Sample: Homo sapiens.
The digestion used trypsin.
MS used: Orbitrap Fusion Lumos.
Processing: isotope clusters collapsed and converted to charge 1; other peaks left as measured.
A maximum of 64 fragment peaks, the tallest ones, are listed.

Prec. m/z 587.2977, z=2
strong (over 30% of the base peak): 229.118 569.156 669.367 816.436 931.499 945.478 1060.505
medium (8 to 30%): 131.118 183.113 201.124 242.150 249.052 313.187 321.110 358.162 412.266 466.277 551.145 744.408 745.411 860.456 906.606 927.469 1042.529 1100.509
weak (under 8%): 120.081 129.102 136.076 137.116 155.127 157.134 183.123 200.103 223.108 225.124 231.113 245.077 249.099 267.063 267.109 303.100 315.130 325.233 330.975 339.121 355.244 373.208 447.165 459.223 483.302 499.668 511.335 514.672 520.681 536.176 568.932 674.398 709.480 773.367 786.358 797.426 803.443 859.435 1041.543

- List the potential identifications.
  1. LDEFGEQLSK(+8) | firm

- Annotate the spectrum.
  immonium F	120.081
y1-H2O	137.116
y1	155.127
a2	201.124
b2	229.118
int. QL	242.150
int. DE	245.077
int. GEQ	315.130
y3	355.244
b3	358.162
y4-NH3	466.277
y4	483.302
y6	669.367
y7	816.436
y8-H2O	927.469
y8	945.478
y9	1060.505

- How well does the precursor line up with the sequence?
  The expected m/z is 587.2975, making the error +0.3 ppm.